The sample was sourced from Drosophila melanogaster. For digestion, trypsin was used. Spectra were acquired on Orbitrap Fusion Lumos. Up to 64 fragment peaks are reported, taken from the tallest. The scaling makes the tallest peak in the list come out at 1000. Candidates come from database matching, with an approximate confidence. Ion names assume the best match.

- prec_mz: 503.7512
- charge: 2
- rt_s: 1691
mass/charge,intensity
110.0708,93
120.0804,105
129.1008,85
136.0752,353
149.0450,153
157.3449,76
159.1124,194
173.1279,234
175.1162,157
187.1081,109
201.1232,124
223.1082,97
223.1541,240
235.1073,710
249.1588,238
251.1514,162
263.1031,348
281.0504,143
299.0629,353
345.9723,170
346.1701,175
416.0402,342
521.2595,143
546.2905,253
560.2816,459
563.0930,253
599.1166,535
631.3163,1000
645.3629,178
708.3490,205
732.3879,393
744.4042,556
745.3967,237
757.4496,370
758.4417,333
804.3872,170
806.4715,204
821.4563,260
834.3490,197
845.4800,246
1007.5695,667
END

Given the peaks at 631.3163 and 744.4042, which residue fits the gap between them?
Here the gap is 113.0879, a match for leucine or isoleucine (L/I) with its residue mass of 113.0841.

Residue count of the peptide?
8 residues in total.

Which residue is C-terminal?
Arginine, R.

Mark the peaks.
y_1 +R 175.1162, y_4 +EQQ 560.2816, y_5 +A 631.3163, y_6 +L 744.4042, b_2 +DF 263.1031, a_2 235.1073, F immonium 120.0804

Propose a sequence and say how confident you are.
DFLAEQQR
Estimated probability: 0.95

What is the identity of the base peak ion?
m/z 631.3163 represents y_5, namely the last 5 residues (AEQQR), charge 1+.